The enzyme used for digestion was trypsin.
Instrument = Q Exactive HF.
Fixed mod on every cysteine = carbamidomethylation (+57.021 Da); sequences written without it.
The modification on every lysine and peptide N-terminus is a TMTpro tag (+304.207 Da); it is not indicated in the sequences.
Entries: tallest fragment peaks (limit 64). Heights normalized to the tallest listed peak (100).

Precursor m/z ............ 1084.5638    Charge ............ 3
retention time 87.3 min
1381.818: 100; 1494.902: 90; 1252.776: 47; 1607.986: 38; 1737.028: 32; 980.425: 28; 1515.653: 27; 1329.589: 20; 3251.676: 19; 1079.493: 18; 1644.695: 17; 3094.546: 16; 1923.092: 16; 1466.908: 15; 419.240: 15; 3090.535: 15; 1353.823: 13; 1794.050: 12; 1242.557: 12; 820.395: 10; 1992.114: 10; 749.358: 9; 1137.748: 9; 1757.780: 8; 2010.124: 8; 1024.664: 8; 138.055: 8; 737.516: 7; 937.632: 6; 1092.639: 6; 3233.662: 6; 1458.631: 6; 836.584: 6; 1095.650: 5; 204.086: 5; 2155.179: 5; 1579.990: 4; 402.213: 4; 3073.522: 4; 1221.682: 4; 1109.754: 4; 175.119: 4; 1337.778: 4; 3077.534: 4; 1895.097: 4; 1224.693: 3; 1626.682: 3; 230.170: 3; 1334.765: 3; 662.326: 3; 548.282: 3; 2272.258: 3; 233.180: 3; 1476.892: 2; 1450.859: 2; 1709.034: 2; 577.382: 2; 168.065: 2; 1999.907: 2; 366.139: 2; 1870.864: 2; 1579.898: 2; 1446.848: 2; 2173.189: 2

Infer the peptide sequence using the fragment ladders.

The precursor sits at m/z 1084.5638 with charge 3+, so the neutral mass is 3250.670 Da.

y series, read from the C-terminus, beginning at water plus a proton (19.018):
y1 175.119: +156.101 = R
y3 419.240: +244.121 = a gap that fits F + P, or L/I + M (order open)
y4 548.282: +129.042 = E
y5 662.326: +114.044 = N
y6 749.358: +87.032 = S
y7 820.395: +71.037 = A
y8 980.425: +160.030 = C(+57.02)
y9 1079.493: +99.068 = V
y10 1242.557: +163.064 = Y
y11 1329.589: +87.032 = S
y12 1458.631: +129.042 = E
y13 1515.653: +57.022 = G
y14 1644.695: +129.042 = E
y15 1757.780: +113.085 = L/I
y16 1870.864: +113.084 = L/I
y17 1999.907: +129.043 = E
Whole peptide (MH+) minus the last y ion: 1251.77 = an open gap

The b ions, taken from the N-terminus, build up from a proton (1.007):
b1 737.516: +736.509 = K(+304.21) with the terminal +304.21
b2 836.584: +99.068 = V
b3 937.632: +101.048 = T
b4 1024.664: +87.032 = S
b5 1137.748: +113.084 = L/I
b6 1252.776: +115.028 = D
b7 1381.818: +129.042 = E
b8 1494.902: +113.084 = L/I
b9 1607.986: +113.084 = L/I
b10 1737.028: +129.042 = E
b11 1794.050: +57.022 = G
b12 1923.092: +129.042 = E
b13 2010.124: +87.032 = S
b14 2173.189: +163.065 = Y
b15 2272.258: +99.069 = V

So far the sequence reads KVTSLDELLEGESYVCASNE[gap 244.121]R, with masses in place of the unread parts. Mass does not tell L from I, so L stands for either.

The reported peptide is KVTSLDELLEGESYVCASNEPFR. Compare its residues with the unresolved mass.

244.121 = PF (calculated 244.121)
Its calculated mass is 3250.668 Da, and the precursor gives 3250.670.

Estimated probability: 99%
Marked peaks: y(1) (175.119), y(3)-NH3 (402.213), y(3) (419.240), y(4) (548.282), y(5) (662.326), b(1) (737.516), y(6) (749.358), y(7) (820.395), b(2) (836.584), b(3) (937.632), y(8) (980.425), b(4) (1024.664), y(9) (1079.493), a(5) (1109.754), b(5) (1137.748), y(10) (1242.557), b(6) (1252.776), y(11) (1329.589), a(7) (1353.823), b(7) (1381.818), y(12) (1458.631), a(8) (1466.908), b(8)-H2O (1476.892), b(8) (1494.902), y(13) (1515.653), a(9) (1579.990), b(9) (1607.986), y(14)-H2O (1626.682), y(14) (1644.695), a(10) (1709.034), b(10) (1737.028), y(15) (1757.780), b(11) (1794.050), y(16) (1870.864), a(12) (1895.097), b(12) (1923.092), b(13)-H2O (1992.114), y(17) (1999.907), b(13) (2010.124), b(14)-H2O (2155.179), b(14) (2173.189), b(15) (2272.258), precursor (3251.676)